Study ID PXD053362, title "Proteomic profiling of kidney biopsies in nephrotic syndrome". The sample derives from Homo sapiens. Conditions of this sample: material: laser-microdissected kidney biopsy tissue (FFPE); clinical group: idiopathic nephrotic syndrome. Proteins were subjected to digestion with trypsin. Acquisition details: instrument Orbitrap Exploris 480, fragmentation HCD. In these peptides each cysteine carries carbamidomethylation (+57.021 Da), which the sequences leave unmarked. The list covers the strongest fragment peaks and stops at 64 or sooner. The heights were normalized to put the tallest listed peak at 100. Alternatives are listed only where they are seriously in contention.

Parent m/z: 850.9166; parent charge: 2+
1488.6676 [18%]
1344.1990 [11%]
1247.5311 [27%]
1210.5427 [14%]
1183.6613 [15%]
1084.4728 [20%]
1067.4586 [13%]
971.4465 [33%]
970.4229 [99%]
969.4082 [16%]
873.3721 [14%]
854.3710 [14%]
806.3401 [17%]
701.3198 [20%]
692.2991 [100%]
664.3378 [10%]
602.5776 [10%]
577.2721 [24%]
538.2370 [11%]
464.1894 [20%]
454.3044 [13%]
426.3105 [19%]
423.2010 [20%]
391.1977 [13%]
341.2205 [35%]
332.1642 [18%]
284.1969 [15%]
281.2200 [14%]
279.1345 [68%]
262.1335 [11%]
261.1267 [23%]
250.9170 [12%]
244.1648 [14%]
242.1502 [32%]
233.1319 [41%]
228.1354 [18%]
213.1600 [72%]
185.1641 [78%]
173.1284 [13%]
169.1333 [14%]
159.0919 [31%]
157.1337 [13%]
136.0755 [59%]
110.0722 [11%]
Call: VLAGLYNPGDGHIDPY - 99%
Elemental formula: C78H113N19O24; Theoretical neutral mass: 1699.8206 Da; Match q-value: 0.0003; Source protein: Dimethylglycine dehydrogenase, mitochondrial (DMGDH, Q9UI17); Location: 181-196; Organism: Homo sapiens; Peptide ends: one end was not made by the enzyme
Assigned peaks:
1488.6676 [18%] <y14>
1344.1990 [11%] <unknown>
1247.5311 [27%] <y11>
1210.5427 [14%] <unknown>
1183.6613 [15%] <unknown>
1084.4728 [20%] <y10>
1067.4586 [13%] <y10-NH3>
971.4465 [33%] <unknown>
970.4229 [99%] <y9>
969.4082 [16%] <unknown>
873.3721 [14%] <y8>
854.3710 [14%] <unknown>
806.3401 [17%] <unknown>
701.3198 [20%] <y6>
692.2991 [100%] <unknown>
664.3378 [10%] <unknown>
602.5776 [10%] <unknown>
577.2721 [24%] <internal PGDGHI>
538.2370 [11%] <unknown>
464.1894 [20%] <internal PGDGH>
454.3044 [13%] <b5>
426.3105 [19%] <a5>
423.2010 [20%] <internal DGHI>
391.1977 [13%] <internal LYN>
341.2205 [35%] <b4>
332.1642 [18%] <unknown>
284.1969 [15%] <b3>
281.2200 [14%] <unknown>
279.1345 [68%] <y2>
262.1335 [11%] <unknown>
261.1267 [23%] <unknown>
250.9170 [12%] <unknown>
244.1648 [14%] <unknown>
242.1502 [32%] <internal LAG>
233.1319 [41%] <unknown>
228.1354 [18%] <unknown>
213.1600 [72%] <b2>
185.1641 [78%] <a2>
173.1284 [13%] <unknown>
169.1333 [14%] <unknown>
159.0919 [31%] <unknown>
157.1337 [13%] <unknown>
136.0755 [59%] <immonium Y>
110.0722 [11%] <immonium H>